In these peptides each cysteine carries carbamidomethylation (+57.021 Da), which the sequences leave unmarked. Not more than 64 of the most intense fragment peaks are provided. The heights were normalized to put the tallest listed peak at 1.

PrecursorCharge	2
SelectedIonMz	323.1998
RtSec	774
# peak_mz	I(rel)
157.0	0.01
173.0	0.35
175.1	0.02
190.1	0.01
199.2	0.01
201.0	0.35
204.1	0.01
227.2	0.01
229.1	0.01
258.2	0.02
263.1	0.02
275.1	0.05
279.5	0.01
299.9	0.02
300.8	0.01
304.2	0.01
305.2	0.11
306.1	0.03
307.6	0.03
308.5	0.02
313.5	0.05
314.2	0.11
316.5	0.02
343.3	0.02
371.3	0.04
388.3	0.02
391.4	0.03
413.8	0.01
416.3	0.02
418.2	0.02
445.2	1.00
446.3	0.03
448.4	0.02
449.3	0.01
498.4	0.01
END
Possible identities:
- LSVAGAK, probability 0.50
- none of these, probability 0.50
Fragment annotation:
- 173.0: a2+
- 201.0: b2+
- 275.1: y3+
- 314.2: precursor-H2O++
- 371.3: b4+
- 445.2: y5+
- 446.3: y5+ isotope

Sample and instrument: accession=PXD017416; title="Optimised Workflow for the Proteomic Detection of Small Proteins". Sample origin: Bacillus subtilis subsp. subtilis str. 168. Digestion: trypsin. Fragmentation = CID. Fragment masses are of low resolution, good to about 0.5 m/z.